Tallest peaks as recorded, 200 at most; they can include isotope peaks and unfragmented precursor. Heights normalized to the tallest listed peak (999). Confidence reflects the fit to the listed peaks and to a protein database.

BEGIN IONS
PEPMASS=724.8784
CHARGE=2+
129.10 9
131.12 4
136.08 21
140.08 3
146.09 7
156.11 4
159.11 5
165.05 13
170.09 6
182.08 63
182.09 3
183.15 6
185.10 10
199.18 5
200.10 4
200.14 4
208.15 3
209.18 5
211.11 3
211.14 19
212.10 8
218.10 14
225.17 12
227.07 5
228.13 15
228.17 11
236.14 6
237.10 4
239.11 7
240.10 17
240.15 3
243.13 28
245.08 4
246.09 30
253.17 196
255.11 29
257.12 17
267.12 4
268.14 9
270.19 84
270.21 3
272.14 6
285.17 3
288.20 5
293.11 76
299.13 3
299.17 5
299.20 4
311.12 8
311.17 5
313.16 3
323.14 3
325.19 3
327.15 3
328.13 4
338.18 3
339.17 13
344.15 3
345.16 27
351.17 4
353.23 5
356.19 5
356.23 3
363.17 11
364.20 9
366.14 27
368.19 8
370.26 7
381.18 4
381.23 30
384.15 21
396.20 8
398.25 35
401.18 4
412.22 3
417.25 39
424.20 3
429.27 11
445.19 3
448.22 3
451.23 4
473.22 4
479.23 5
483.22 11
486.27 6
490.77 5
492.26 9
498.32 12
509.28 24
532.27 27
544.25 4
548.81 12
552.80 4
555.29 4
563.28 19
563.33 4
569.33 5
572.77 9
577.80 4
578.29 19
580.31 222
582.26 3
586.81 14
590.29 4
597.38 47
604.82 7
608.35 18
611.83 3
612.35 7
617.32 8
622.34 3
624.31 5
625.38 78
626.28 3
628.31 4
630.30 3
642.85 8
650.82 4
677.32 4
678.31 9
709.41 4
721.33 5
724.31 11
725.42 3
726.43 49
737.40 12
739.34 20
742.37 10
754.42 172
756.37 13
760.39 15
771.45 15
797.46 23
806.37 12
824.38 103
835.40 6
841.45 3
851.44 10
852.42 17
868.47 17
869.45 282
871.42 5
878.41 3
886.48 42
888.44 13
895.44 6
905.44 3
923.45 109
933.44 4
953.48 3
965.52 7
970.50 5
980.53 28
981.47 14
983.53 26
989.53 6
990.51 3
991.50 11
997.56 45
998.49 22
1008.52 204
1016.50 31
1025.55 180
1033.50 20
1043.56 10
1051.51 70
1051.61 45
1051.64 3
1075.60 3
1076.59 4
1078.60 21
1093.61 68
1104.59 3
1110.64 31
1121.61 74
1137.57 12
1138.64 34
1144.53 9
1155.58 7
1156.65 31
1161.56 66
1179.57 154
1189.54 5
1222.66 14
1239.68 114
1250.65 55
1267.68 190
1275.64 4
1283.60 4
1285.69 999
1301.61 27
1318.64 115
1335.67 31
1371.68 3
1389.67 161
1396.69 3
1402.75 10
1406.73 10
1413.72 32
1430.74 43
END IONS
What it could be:
1. LRQQVEDRLEY (confident, 99%)
Formula: C62H101N19O21; Calculated mass: 1447.7419 Da; Precursor mass error: +0.2 ppm; Bond coverage: 10 of 10; From protein: Nucleolar protein 56 (nol-56, Q21276); Position in protein: 403-413; Organism: Caenorhabditis elegans; Order taken from the database: none
Fragment matches:
136.08: imm Y
182.08: y1
200.14: internal QV-28
227.07: internal ED-18
228.13: internal QV
243.13: internal LE
245.08: internal ED
253.17: b2-17
257.12: internal QQ
270.19: b2
272.14: internal DR
285.17: internal RQ
293.11: y2-18
311.12: y2
339.17: y5-18^2
344.15: internal VED
356.19: internal QQV
370.26: a3
381.23: b3-17
398.25: b3
401.18: internal EDR
509.28: b4-17
563.28: y4-17
580.31: y4
590.29: y9^2
597.38: a5
608.35: b5-17
625.38: b5
677.32: y5-18
678.31: y5-17
726.43: a6
737.40: b6-17
754.42: b6
806.37: y6-18
824.38: y6
841.45: a7
851.44: b7-18
852.42: b7-17
869.45: b7
905.44: y7-18
923.45: y7
997.56: a8
1008.52: b8-17
1025.55: b8
1033.50: y8-18
1051.51: y8
1110.64: a9
1121.61: b9-17
1138.64: b9
1161.56: y9-18
1179.57: y9
1239.68: a10
1250.65: b10-17
1267.68: b10
1318.64: y10-17
1335.67: y10

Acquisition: The sample under study is from Caenorhabditis elegans. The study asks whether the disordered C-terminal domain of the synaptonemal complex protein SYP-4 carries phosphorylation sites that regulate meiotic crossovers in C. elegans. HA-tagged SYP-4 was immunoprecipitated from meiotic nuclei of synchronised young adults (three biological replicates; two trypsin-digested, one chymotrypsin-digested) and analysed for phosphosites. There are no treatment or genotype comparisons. Sample details: strain: syp-4::ha(ie29); gfp::cosa-1(meIs8); genotype: HA-tagged SYP-4, GFP-tagged COSA-1; material: meiotic nuclei from germline; time: young adult (48 hours after L1); medium: peptone-enriched nematode growth medium with E. coli OP50; treatment: bait: anti-HA antibody (SYP-4::HA); extract: anti-HA immunoprecipitation, in-gel digestion. Enzyme: chymotrypsin.